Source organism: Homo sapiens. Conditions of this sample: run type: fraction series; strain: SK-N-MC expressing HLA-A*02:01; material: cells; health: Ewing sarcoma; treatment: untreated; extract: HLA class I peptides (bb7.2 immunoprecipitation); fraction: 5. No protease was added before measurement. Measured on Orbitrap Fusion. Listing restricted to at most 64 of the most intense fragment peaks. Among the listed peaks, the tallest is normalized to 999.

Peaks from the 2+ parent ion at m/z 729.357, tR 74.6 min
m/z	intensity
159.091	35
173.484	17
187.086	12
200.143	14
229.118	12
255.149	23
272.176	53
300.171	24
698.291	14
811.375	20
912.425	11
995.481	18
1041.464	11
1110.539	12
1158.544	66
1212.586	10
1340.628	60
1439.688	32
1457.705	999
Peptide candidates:
  WLYGPDHQLTEV | 90%
Molecular formula: C68H96N16O20
Explained intensity: 89%
Backbone bonds with an ion: 4 of 11
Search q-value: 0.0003
Taxon: Homo sapiens
Precursor neutral mass: 1456.699 Da
Residues the ladder does not order: W1-L2, G4-L9, T10-E11
Peak labels: 159.091 is Imm-W, 229.118 is y2-H2O, 272.176 is a2, 300.171 is b2, 995.481 is y9, 1110.539 is b9, 1158.544 is y10, 1340.628 is b11, 1457.705 is p